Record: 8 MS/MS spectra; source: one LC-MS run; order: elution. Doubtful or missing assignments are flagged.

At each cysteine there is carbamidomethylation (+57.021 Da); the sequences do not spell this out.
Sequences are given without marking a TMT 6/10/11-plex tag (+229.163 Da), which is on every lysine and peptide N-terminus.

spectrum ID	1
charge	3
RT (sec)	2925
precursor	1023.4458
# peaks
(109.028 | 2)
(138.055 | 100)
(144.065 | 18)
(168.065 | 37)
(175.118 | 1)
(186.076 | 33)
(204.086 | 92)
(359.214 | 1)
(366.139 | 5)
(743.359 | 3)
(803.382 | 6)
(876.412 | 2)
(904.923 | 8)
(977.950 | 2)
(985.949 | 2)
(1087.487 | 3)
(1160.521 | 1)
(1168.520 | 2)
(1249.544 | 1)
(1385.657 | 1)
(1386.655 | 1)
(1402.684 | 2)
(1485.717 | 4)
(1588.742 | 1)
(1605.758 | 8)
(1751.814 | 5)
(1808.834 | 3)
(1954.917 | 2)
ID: EEQFNSTYR plus an N-glycan near 1664 Da; its composition is open, taking the precursor as the M+2 isotope peak
Confidence: 90%
Fragment ions: 138.06 (oxonium HexNAc fragment), 204.09 (oxonium HexNAc), 168.07 (oxonium HexNAc-2H2O), 186.08 (oxonium HexNAc-H2O), 144.07 (oxonium HexNAc fragment), 904.92 (Y2++), 1605.76 (Y1), 803.38 (Y1++), 366.14 (oxonium HexHexNAc), 1808.83 (Y2), 985.95 (Y3++), 1402.68 (Y0), 175.12 (y1), 359.21 (b1)

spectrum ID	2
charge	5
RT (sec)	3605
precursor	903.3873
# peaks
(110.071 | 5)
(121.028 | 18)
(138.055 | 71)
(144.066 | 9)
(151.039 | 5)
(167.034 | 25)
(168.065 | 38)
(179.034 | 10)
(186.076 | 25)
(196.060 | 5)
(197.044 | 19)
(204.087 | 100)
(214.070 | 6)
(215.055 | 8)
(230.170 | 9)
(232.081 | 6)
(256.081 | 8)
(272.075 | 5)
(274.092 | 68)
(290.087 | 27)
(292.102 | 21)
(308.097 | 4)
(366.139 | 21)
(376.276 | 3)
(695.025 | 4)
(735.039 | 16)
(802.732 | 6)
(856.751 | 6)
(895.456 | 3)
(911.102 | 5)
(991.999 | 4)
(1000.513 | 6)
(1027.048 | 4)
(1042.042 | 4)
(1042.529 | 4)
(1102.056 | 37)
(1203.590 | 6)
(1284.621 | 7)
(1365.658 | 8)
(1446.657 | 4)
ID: no peptide assigned

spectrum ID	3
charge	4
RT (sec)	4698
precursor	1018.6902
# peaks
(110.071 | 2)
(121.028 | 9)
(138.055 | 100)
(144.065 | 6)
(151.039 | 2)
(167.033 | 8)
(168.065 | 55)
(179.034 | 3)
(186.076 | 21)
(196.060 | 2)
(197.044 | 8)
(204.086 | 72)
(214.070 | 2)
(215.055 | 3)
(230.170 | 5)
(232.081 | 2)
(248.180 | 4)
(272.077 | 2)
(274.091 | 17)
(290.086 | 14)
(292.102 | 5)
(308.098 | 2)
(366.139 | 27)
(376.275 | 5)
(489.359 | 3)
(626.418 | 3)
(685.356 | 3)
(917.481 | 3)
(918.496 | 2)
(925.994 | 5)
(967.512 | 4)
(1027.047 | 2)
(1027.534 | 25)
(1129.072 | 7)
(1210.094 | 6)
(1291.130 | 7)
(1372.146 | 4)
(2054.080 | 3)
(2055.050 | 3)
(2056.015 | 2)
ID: NENFN[Glycan:HexNAc4Hex5NeuAc1NeuGc1]FTEHLK
Confidence: 90%
Elemental formula: C162[13C]8H265N25[15N]2O86
Mass error: -2.1 ppm
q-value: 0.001
From protein: Haptoglobin (HP, Q2TBU0)
Location: 282-292
Fragment ions: 138.06 (oxonium HexNAc fragment), 204.09 (oxonium HexNAc), 168.07 (oxonium HexNAc-2H2O), 366.14 (oxonium HexHexNAc), 1027.53 (Y1++), 186.08 (oxonium HexNAc-H2O), 274.09 (oxonium NeuAc-H2O), 290.09 (oxonium NeuGc-H2O), 1291.13 (Y4++), 1129.07 (Y2++), 144.07 (oxonium HexNAc fragment), 1210.09 (Y3++), 230.17 (intact tag), 376.28 (y1), 925.99 (Y0++), 292.10 (oxonium NeuAc), 1372.15 (Y5++), 685.36 (Y1+++), 2054.08 (Y1), 489.36 (y2), 626.42 (y3), 110.07 (imm(H)), 308.10 (oxonium NeuGc)

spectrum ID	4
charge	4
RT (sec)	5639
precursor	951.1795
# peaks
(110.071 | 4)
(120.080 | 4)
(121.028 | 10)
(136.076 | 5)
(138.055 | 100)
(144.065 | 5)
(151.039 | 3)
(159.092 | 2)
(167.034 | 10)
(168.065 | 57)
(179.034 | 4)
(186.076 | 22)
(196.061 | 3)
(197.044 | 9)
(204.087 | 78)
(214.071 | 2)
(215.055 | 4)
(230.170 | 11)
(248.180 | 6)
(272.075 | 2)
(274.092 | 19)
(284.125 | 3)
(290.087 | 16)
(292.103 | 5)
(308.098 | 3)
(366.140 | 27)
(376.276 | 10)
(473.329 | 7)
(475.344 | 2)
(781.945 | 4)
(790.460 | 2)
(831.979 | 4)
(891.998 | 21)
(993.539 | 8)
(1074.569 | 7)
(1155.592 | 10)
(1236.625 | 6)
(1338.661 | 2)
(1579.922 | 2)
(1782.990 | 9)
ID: unassigned

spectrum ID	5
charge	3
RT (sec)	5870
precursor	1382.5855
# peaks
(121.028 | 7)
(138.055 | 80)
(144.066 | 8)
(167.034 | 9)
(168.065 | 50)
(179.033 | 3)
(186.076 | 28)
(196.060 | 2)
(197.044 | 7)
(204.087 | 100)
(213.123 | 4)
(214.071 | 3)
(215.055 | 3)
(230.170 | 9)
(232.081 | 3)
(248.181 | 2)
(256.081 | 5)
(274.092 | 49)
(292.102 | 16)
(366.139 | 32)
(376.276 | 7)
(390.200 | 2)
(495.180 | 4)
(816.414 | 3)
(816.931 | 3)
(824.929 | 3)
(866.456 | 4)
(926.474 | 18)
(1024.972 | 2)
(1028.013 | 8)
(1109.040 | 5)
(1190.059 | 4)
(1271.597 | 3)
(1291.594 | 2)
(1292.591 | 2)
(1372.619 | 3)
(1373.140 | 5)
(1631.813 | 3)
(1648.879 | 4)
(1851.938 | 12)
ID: CVYN[Glycan:HexNAc4Hex5NeuAc3]CSFIK with an M+1 precursor
Confidence: 90%
Elemental formula: C163[13C]8H272N22[15N]2O88S2
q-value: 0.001
Fragment ions: 204.09 (oxonium HexNAc), 138.06 (oxonium HexNAc fragment), 168.07 (oxonium HexNAc-2H2O), 274.09 (oxonium NeuAc-H2O), 366.14 (oxonium HexHexNAc), 186.08 (oxonium HexNAc-H2O), 926.47 (Y1++), 292.10 (oxonium NeuAc), 1851.94 (Y1), 230.17 (intact tag), 144.07 (oxonium HexNAc fragment), 1028.01 (Y2++), 376.28 (y1), 1109.04 (Y3++), 1190.06 (Y4++), 1648.88 (Y0), 866.46 (y5-NH3), 824.93 (Y0++), 390.20 (b1)

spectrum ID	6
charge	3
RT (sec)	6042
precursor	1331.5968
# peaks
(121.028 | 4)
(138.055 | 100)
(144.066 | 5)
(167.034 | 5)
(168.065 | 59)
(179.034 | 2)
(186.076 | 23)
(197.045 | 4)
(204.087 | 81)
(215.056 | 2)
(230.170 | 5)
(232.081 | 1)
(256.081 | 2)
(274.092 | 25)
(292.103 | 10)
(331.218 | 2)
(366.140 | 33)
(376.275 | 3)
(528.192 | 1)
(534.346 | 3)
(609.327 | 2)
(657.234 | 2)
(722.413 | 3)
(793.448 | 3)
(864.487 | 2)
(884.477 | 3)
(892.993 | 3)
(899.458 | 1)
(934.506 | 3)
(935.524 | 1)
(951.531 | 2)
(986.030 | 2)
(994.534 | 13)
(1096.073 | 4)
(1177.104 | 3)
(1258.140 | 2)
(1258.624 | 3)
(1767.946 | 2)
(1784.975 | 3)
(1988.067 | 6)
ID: TFMLAASWNGTK with an N-glycan of about 2206 Da, composition not settled, taking the precursor as the M+2 isotope peak
Confidence: 90%
Fragment ions: 138.06 (oxonium HexNAc fragment), 204.09 (oxonium HexNAc), 168.07 (oxonium HexNAc-2H2O), 366.14 (oxonium HexHexNAc), 274.09 (oxonium NeuAc-H2O), 186.08 (oxonium HexNAc-H2O), 994.53 (Y1++), 292.10 (oxonium NeuAc), 1988.07 (Y1), 144.07 (oxonium HexNAc fragment), 230.17 (intact tag), 1096.07 (Y2++), 793.45 (b5), 376.28 (y1), 1784.98 (Y0), 892.99 (Y0++), 722.41 (b4), 1177.10 (Y3++), 534.35 (y3), 609.33 (b3), 864.49 (b6), 657.23 (oxonium HexHexNAcNeuAc), 331.22 (b1), 528.19 (oxonium Hex2HexNAc)

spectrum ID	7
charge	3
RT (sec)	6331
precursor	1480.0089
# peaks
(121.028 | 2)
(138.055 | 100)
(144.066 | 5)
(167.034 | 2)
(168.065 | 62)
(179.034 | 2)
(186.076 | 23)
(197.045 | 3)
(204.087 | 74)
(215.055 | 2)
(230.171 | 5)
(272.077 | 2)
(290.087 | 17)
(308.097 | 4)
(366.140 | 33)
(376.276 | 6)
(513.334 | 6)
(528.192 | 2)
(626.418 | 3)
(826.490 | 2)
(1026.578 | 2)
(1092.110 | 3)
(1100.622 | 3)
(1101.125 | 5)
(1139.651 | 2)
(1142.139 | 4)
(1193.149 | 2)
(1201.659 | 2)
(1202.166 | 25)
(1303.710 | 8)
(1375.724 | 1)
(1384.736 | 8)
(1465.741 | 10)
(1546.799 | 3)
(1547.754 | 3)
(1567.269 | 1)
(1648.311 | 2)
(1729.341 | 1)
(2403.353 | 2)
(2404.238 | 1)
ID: GLGFN[Glycan:HexNAc4Hex5NeuGc2]LTELAEAEIHK with an M+1 precursor
Confidence: 90%
Elemental formula: C178[13C]8H300N28[15N]2O92
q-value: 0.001
From protein: Alpha-1-antiproteinase (SERPINA1, P34955)
Location: 101-116
Fragment ions: 138.06 (oxonium HexNAc fragment), 204.09 (oxonium HexNAc), 168.07 (oxonium HexNAc-2H2O), 366.14 (oxonium HexHexNAc), 1202.17 (Y1++), 186.08 (oxonium HexNAc-H2O), 290.09 (oxonium NeuGc-H2O), 1465.74 (Y4++), 1384.74 (Y3++), 1303.71 (Y2++), 513.33 (y2), 376.28 (y1), 144.07 (oxonium HexNAc fragment), 1101.13 (Y0++ isotope), 230.17 (intact tag), 308.10 (oxonium NeuGc), 1100.62 (Y0++), 626.42 (y3), 826.49 (y5), 1139.65 (y8), 1026.58 (y7), 528.19 (oxonium Hex2HexNAc)

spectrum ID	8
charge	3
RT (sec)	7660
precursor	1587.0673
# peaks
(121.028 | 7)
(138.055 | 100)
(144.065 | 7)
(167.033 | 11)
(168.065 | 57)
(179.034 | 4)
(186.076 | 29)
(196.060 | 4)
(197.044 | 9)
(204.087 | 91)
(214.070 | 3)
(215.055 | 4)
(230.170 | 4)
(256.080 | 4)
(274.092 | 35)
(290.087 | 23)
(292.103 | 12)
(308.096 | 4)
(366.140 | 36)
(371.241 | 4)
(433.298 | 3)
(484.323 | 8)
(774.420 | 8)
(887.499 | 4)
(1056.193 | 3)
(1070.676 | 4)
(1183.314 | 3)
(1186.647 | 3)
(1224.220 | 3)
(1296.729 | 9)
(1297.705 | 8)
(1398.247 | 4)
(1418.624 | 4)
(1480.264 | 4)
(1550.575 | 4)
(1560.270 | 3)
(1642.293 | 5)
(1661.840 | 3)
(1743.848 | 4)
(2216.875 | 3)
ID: VTNETLTLTFTVLQDIPVR, glycosylated (about 2368 Da of glycan, composition uncertain), taking the precursor as the M+2 isotope peak
Confidence: 90%
Fragment ions: 138.06 (oxonium HexNAc fragment), 204.09 (oxonium HexNAc), 168.07 (oxonium HexNAc-2H2O), 366.14 (oxonium HexHexNAc), 274.09 (oxonium NeuAc-H2O), 186.08 (oxonium HexNAc-H2O), 292.10 (oxonium NeuAc), 1296.73 (Y1++), 774.42 (b5), 484.32 (y4), 144.07 (oxonium HexNAc fragment), 1398.25 (Y2++), 371.24 (y3), 887.50 (b6), 230.17 (intact tag)

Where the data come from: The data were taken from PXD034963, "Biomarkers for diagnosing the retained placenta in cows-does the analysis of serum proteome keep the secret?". The origin of the sample is Bos taurus. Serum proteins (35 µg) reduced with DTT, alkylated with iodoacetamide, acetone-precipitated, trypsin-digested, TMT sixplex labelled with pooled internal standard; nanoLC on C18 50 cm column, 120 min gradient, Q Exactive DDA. Proteolytic enzyme: trypsin. Spectra were acquired on Q Exactive.